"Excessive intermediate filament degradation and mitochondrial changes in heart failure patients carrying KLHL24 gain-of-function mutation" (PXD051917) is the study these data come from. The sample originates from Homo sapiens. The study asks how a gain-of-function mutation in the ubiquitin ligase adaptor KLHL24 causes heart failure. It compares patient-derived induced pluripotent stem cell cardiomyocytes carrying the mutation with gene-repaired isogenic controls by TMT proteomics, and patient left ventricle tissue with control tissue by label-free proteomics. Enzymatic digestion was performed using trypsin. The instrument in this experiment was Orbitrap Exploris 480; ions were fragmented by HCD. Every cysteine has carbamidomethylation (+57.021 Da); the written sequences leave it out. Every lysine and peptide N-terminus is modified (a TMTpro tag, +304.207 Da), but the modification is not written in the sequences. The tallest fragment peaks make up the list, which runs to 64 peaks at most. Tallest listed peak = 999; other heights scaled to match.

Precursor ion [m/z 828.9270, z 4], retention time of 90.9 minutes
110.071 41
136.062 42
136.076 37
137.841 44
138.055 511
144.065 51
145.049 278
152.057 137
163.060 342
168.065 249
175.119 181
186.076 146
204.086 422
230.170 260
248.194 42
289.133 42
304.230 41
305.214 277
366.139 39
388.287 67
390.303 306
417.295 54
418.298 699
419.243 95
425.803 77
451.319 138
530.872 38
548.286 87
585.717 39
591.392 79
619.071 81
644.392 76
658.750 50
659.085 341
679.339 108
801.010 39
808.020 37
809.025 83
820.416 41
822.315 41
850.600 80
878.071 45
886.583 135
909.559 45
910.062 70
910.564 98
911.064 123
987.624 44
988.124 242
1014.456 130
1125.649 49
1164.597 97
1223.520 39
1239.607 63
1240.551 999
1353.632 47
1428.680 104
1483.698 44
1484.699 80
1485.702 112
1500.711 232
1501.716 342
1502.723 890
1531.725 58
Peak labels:
y1: 451.319
b1: 418.298
b2: 850.600
b2++: 425.803
b4++: 530.872
b2-NH3++: 417.295
a1: 390.303
HexNAc fragment: 138.055
HexNAc fragment: 144.065
HexNAc-2H2O: 168.065
HexNAc-H2O: 186.076
HexNAc: 204.086
HexHexNAc: 366.139
Y0+++: 591.392
Y1+++: 659.085
Y0++: 886.583
Y1++: 988.124
cleaved tag: 305.214
Peptide call: LKPLFN[+1540.5285]K - 0.90
Modifications: an N-glycan of composition HexNAc2Hex7 on N6
Theoretical neutral mass: 3311.6827 Da
Bond coverage: 4 of 6
Organism: Homo sapiens
Neutral mass: 3311.679 Da